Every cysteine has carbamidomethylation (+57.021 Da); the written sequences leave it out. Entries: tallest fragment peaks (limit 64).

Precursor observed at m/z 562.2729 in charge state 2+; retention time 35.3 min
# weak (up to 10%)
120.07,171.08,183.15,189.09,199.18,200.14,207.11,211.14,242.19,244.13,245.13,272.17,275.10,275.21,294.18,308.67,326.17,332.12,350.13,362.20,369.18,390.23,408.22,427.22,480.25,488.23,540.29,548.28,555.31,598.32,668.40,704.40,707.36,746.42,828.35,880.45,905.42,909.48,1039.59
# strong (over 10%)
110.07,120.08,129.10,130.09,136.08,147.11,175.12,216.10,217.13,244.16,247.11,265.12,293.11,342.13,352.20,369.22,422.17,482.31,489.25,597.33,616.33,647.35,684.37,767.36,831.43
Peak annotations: {"y_1": 175.12, "y_2": 272.17, "y_3": 369.22, "y_4": 482.31, "y_5": 597.33, "y_6": 684.37, "y_7": 831.43, "b_2": 293.11, "y_3-NH3": 352.20, "y_8-NH3^2": 489.25, "b_2-H2O": 275.10, "b_3-H2O": 422.17, "a_2": 265.12, "int. LP-CO": 183.15, "int. LP": 211.14, "int. DLP": 326.17, "int. FSD-H2O": 332.12, "int. FSD": 350.13, "imm F": 120.08, "imm Y": 136.08}
Peptide: EYFSDLPPR, 99%
Modified residues: none | Bonds covered: 7 of 8 | From protein: Cyclin-dependent kinase 14 (CDK14, O94921) | Location: 417-425 | Protein's organism: Homo sapiens | Measured neutral mass: 1122.531 Da | Residues the ladder does not order: E1-Y2

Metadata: Organism(s): Homo sapiens. Fragmented using HCD.